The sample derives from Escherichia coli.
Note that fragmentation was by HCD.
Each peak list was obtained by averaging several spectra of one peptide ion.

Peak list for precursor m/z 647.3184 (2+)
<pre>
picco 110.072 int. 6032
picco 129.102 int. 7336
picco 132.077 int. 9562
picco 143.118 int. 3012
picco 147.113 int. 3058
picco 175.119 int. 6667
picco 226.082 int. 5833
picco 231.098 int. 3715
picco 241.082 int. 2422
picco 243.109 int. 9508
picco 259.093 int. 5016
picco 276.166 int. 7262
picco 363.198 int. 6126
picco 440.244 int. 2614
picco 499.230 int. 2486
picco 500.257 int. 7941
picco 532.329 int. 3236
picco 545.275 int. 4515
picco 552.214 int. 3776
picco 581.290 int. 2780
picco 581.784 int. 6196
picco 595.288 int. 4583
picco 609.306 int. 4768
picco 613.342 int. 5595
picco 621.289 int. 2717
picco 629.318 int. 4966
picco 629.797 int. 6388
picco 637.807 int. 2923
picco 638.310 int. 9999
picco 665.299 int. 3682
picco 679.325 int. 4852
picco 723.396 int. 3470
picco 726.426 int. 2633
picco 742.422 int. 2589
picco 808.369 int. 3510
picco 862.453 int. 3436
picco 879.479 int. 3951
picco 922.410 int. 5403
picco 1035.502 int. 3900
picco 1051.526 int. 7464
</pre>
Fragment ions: y1 +R = 175.119 | y2 +T = 276.166 | y3 +S = 363.198 | y4 +H = 500.257 | y5 +L = 613.342 | y6 +L[Oxidation] = 742.422 | y7 +H = 879.479 | y7^2 = 440.244 | y9 +GD = 1051.526 | b2 +NQ = 243.109 | b5 +GDH = 552.214 | y7-NH3 = 862.453 | y10-H2O^2 = 581.290 | y10-NH3^2 = 581.784 | b2-NH3 = 226.082 | parent-H2O^2 = 638.310 | imm. H = 110.072
Possible sequences:
- NQGDHL[Oxidation]LHSTR (very high)
PTMs: oxidation on L6
Protein: Chaperone protein DnaK (dnaK, P0A6Y8)
Position in protein: 537-547
Taxon: Escherichia coli
Order not shown by the fragments: N1-Q2, G3-D4